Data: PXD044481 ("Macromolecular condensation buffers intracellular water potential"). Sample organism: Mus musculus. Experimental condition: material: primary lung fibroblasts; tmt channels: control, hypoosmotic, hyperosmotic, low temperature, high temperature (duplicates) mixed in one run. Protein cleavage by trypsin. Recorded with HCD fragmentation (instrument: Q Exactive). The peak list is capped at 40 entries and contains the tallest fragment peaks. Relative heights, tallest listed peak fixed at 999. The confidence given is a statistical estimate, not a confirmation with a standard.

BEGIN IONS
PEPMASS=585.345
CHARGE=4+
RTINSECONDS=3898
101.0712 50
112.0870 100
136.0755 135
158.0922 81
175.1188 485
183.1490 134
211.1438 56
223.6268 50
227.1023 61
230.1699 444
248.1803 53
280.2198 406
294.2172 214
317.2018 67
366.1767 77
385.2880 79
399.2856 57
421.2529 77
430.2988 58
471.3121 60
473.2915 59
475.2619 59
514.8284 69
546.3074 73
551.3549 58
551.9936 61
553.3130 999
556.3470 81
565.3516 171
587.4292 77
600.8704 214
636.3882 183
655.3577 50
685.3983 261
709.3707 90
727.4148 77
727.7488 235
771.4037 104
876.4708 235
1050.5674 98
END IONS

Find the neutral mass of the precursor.
Take the m/z, subtract 1.00728, multiply what remains by 4, and you get 2337.351 Da.

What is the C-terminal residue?
Arginine, R.

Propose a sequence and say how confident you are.
1) [+229.1629]-K[+229.1629]PLGSSTAAPQ[+0.9840]RPIATQR (very likely, 95%)

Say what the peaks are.
y_1 (175.1188), intact tag (230.1699), y_6 (685.3983), y_17 2+ (876.4708), b_1 2+ (294.2172), b_8 2+ (600.8704), b_9 2+ (636.3882), b_7 2+ (565.3516), internal-PL-CO (183.1490), y_15 2+ (771.4037), R-NH3 immonium (112.0870), y_9-NH3 (1050.5674), y_1-NH3 (158.0922), b_7-H2O 2+ (556.3470), y_7 2+ (421.2529), b_1 (587.4292), b_6 2+ (514.8284), b_12 3+ (551.9936), internal-PQ[+0.9840] (227.1023), b_5 2+ (471.3121), y_4 (475.2619), b_3 2+ (399.2856), internal-PL (211.1438), Q immonium (101.0712)

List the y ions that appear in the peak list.
y1, y4, y6, y7, y15 and y17.

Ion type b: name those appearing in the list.
b1, b3, b5, b6, b7, b8, b9 and b12.

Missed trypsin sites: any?
Count: 0.

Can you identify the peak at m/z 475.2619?
For m/z 475.2619, the assignment is y_4: the last 4 residues (ATQR), charge 1+.